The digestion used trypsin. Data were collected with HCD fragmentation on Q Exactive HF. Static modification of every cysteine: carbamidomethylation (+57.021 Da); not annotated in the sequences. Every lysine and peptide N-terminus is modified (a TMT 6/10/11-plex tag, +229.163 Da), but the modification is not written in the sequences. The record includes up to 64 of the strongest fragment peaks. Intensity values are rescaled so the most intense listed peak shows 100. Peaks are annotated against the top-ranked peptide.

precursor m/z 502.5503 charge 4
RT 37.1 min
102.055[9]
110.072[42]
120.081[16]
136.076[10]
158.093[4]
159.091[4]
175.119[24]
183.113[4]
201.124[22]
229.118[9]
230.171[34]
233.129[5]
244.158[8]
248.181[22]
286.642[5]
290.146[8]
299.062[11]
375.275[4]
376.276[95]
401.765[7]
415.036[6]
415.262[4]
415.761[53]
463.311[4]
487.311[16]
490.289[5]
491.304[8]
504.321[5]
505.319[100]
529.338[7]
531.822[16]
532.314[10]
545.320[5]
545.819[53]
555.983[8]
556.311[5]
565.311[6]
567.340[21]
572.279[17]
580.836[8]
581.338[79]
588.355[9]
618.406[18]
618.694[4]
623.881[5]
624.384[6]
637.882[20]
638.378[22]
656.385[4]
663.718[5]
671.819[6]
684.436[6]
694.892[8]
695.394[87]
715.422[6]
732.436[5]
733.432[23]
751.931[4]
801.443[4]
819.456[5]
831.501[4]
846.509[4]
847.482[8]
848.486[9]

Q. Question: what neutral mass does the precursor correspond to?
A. 2006.172 Da, which is the difference m/z − 1.00728 multiplied by 4.

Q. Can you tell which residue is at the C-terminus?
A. Lysine (K).

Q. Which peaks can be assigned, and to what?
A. y1 at 376.276, y2 at 505.319, y3 at 618.406, y4 at 733.432, y5 at 846.509, b3++ at 415.761, b5++ at 545.819, b6++ at 581.338, b7++ at 637.882, b8++ at 695.394, b9++ at 751.931, y2-H2O at 487.311, y2-H2O++ at 244.158, y4-H2O at 715.422, LN(+0.98)-CO internal at 201.124, LN(+0.98) internal at 229.118, imm. E at 102.055, imm. Y at 136.076, intact tag at 230.171, b7++ isotope at 638.378

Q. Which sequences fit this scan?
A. ENKPYALN(+0.98)LEK (0.99)

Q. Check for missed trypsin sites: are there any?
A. There are none.

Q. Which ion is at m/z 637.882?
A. It is b7++ at m/z 637.882: the first 7 residues (ENKPYAL), charge 2+.

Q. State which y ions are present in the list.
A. y1, y2, y3, y4 and y5.